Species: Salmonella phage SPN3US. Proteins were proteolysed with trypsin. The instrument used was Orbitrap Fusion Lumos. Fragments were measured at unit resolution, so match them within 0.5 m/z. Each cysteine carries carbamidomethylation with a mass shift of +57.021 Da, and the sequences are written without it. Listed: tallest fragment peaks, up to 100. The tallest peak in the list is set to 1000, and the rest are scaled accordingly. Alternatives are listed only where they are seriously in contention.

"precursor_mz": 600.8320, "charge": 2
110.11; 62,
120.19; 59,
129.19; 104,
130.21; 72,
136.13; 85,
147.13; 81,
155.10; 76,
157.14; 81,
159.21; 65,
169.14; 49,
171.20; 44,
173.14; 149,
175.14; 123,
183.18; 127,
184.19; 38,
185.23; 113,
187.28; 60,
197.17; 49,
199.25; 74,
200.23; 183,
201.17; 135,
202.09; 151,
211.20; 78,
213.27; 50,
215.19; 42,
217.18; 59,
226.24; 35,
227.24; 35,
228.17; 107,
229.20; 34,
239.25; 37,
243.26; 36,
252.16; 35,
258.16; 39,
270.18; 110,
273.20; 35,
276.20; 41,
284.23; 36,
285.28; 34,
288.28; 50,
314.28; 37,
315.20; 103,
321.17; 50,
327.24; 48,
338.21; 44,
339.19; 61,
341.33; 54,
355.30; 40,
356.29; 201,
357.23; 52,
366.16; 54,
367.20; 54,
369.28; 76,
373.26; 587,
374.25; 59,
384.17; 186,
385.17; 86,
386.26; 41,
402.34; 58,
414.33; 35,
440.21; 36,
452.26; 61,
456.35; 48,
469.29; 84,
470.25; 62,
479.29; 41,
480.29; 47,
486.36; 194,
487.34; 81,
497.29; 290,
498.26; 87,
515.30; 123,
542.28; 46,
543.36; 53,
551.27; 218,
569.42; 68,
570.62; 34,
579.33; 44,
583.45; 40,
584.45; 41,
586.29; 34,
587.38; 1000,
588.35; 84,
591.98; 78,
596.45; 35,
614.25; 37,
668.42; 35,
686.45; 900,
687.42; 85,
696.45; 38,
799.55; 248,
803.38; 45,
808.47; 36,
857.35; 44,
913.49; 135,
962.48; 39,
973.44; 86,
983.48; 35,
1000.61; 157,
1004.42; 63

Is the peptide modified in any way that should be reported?
The answer is no.

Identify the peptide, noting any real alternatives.
  EASNLVTIPTR: 0.99

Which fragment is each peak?
| m/z | ion |
|---|---|
| 157.14 | y(1)-H2O |
| 173.14 | a(2) |
| 175.14 | y(1) |
| 183.18 | b(2)-H2O |
| 258.16 | y(2)-H2O |
| 270.18 | b(3)-H2O |
| 276.20 | y(2) |
| 288.28 | b(3) |
| 356.29 | y(3)-NH3 |
| 357.23 | y(3)-NH3 isotope |
| 373.26 | y(3) |
| 384.17 | b(4)-H2O |
| 402.34 | b(4) |
| 469.29 | y(4)-NH3 |
| 486.36 | y(4) |
| 487.34 | y(4) isotope |
| 497.29 | b(5)-H2O |
| 515.30 | b(5) |
| 569.42 | y(5)-H2O |
| 570.62 | y(5)-H2O isotope |
| 587.38 | y(5) |
| 588.35 | y(5) isotope |
| 614.25 | b(6) |
| 668.42 | y(6)-H2O |
| 686.45 | y(6) |
| 687.42 | y(6) isotope |
| 799.55 | y(7) |
| 913.49 | y(8) |
| 1000.61 | y(9) |

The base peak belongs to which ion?
Peak at m/z 587.38, assigned y(5): the last 5 residues (TIPTR), charge 1+.